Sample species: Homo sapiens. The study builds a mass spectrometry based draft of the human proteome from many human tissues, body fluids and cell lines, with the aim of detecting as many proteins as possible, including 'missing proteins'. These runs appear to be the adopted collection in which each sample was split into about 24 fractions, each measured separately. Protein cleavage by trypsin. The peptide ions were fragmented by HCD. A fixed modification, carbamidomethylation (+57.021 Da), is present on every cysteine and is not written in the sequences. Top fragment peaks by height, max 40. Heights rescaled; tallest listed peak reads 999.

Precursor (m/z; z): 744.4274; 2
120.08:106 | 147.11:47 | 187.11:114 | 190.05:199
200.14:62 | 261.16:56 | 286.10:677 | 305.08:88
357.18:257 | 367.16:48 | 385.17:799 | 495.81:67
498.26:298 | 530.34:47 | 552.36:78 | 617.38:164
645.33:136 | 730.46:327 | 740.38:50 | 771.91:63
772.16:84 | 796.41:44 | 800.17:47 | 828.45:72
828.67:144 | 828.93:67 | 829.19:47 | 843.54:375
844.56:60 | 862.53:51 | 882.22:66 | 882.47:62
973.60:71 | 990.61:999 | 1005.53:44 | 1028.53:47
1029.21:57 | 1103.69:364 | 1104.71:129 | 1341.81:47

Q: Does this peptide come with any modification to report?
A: Yes - acetylation on the N-terminus.

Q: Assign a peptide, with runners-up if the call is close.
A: [+42.0106]-AGDVIFLLSRINK (prob. 0.99)

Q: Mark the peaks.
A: 147.11 is y1, 261.16 is y2, 530.34 is y4, 617.38 is y5, 730.46 is y6, 843.54 is y7, 990.61 is y8, 495.81 is y8++, 1103.69 is y9, 552.36 is y9++, 286.10 is b3, 385.17 is b4, 498.26 is b5, 645.33 is b6, 367.16 is b4-H2O, 357.18 is a4, 120.08 is Imm-F

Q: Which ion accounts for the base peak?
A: The peak at m/z 990.61 is y8: the last 8 residues (FLLSRINK), charge 1+.

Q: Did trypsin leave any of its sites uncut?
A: Yes, 1; the enzyme did not cut after R10.

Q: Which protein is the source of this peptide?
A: Neutrophil cytosol factor 4 (NCF4, Q15080), residues 193 to 205.